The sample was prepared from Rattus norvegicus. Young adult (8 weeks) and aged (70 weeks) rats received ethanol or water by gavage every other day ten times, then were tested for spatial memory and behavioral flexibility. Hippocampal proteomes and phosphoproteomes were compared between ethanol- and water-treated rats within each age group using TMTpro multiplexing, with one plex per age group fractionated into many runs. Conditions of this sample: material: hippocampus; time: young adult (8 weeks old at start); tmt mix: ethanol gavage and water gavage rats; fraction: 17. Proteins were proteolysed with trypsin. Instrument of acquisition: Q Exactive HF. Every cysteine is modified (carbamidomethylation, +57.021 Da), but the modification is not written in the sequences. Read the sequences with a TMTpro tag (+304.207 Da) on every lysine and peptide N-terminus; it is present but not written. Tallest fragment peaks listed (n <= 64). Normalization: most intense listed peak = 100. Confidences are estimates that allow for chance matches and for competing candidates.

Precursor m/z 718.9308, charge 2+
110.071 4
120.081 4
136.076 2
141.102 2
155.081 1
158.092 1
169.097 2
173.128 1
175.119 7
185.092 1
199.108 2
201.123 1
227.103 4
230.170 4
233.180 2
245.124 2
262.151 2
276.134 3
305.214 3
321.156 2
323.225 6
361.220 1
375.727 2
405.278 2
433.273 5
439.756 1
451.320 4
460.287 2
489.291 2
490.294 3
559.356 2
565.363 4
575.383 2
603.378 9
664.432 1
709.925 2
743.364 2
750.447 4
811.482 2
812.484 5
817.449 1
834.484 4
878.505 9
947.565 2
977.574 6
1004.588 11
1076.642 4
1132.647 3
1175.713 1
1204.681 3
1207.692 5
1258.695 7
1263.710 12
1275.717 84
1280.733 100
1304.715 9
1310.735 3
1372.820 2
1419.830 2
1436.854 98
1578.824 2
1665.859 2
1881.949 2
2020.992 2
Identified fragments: 120.081 is imm. F; 158.092 is y1-NH3; 175.119 is y1; 245.124 is y2-NH3; 262.151 is y2; 305.214 is whole tag; 361.220 is y3; 405.278 is a1; 433.273 is b1; 460.287 is y4; 490.294 is b2; 559.356 is y5; 575.383 is a3; 603.378 is b3; 709.925 is p-H2O²⁺; 750.447 is b4; 817.449 is y7-NH3; 834.484 is y7; 878.505 is b5; 947.565 is y8; 977.574 is b6; 1004.588 is y9; 1076.642 is b7; 1175.713 is b8; 1436.854 is p
ID: QGIFQVVVSR
Posterior probability: 99%
Modified residues: only the fixed ones
Formula: C59[13C]7H110N16[15N]2O17
Precursor error: -0.1 ppm
Explained intensity: 38%
Bond coverage: 9 of 9
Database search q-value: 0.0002
From protein: Sideroflexin-3 (Sfxn3, Q9JHY2)
Organism: Rattus norvegicus
Neutral mass: 1435.847 Da
Stretches of unproven order: none